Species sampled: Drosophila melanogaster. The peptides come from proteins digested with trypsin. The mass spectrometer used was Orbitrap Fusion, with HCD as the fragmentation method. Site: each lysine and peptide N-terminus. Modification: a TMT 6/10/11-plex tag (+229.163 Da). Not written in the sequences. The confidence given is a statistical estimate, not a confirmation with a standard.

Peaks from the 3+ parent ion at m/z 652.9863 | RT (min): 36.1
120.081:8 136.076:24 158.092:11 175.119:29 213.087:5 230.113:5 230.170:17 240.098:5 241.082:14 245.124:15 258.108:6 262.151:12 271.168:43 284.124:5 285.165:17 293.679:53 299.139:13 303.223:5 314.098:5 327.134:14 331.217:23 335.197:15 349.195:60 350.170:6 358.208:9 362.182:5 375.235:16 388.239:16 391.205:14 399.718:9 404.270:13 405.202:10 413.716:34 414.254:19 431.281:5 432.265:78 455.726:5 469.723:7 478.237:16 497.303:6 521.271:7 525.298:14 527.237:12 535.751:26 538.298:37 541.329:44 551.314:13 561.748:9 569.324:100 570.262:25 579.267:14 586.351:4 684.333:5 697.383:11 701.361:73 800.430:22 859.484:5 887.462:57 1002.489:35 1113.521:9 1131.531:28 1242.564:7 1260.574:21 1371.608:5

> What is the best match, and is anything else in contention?
TTHQEEDSVYYLSR
Posterior probability: 99%

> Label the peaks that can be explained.
136.076 Imm-Y | 158.092 y1-NH3+ | 175.119 y1+ | 230.113 int(QE-CO) | 230.170 whole tag | 240.098 int(QE-H2O) | 245.124 y2-NH3+ | 258.108 int(QE) | 262.151 y2+ | 285.165 b3++ | 299.139 int(YY-CO) | 303.223 a1+ | 327.134 int(YY) | 331.217 b1+ | 349.195 b4++ | 350.170 int(SVY) | 358.208 y3-NH3+ | 375.235 y3+ | 404.270 a2+ | 405.202 b5-NH3++ | 413.716 b5++ | 414.254 b2-H2O+ | 432.265 b2+ | 469.723 b6-NH3++ | 478.237 b6++ | 521.271 y4-NH3+ | 527.237 b7-NH3++ | 535.751 b7++ | 538.298 y4+ | 541.329 a3+ | 551.314 b3-H2O+ | 569.324 b3+ | 570.262 b8-H2O++ | 579.267 b8++ | 684.333 y5-NH3+ | 697.383 b4+ | 701.361 y5+ | 800.430 y6+ | 887.462 y7+ | 1002.489 y8+ | 1113.521 y9-H2O+ | 1131.531 y9+ | 1242.564 y10-H2O+ | 1260.574 y10+ | 1371.608 y11-NH3+

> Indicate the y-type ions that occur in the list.
y1, y2, y3, y4, y5, y6, y7, y8, y9 and y10.